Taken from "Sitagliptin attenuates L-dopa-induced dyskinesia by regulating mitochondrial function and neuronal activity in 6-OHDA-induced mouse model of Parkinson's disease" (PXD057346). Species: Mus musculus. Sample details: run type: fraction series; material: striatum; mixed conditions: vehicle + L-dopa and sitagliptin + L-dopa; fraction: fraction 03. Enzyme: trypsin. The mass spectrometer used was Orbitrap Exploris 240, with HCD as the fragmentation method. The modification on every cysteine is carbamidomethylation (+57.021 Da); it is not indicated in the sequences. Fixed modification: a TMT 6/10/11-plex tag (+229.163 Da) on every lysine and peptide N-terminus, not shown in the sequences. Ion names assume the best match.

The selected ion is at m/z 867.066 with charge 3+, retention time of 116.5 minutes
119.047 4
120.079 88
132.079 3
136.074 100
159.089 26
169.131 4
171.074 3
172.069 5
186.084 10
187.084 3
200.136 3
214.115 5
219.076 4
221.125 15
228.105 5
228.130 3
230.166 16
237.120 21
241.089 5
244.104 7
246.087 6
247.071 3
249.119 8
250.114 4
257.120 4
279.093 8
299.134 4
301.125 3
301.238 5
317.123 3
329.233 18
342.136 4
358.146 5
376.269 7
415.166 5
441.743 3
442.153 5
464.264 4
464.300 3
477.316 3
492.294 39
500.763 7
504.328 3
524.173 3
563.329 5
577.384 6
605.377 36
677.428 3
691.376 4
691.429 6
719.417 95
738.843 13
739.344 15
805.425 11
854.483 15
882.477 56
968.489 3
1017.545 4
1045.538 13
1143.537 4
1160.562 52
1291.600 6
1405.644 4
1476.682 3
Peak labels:
- 120.079: immonium F
- 136.074: immonium Y
- 159.089: immonium W
- 172.069: internal NG
- 186.084: internal NA
- 200.136: internal IN-CO
- 214.115: internal NV
- 219.076: internal DM-CO
- 221.125: internal TF-CO
- 228.130: internal IN
- 230.166: whole tag
- 237.120: y2
- 244.104: internal GW
- 246.087: internal MN
- 247.071: internal DM
- 249.119: internal TF
- 257.120: internal NAA
- 279.093: internal YD
- 301.125: internal WN
- 301.238: a1
- 317.123: internal MNA
- 329.233: b1
- 358.146: internal GWN
- 415.166: internal GWNG
- 442.153: internal YYD
- 464.300: a2
- 492.294: b2
- 524.173: internal YDMN
- 577.384: a3
- 605.377: b3
- 719.417: b4
- 854.483: a5
- 882.477: b5
- 1017.545: a6
- 1045.538: b6
- 1143.537: b7-NH3
- 1160.562: b7
- 1291.600: b8
- 1405.644: b9
- 1476.682: b10
Assignment: VYINYYDMNAANVGWNGSTFA
Confidence: 99%
Chemical formula: C116[13C]4H168N27[15N]O35S
Share of listed intensity explained: 85%
Protein match: Macrophage migration inhibitory factor (Mif, P34884)
Location: 95-115
Protein's organism: Mus musculus
Precursor neutral mass: 2598.176 Da
Order not fixed by the main ion series: A11-T19, F20-A21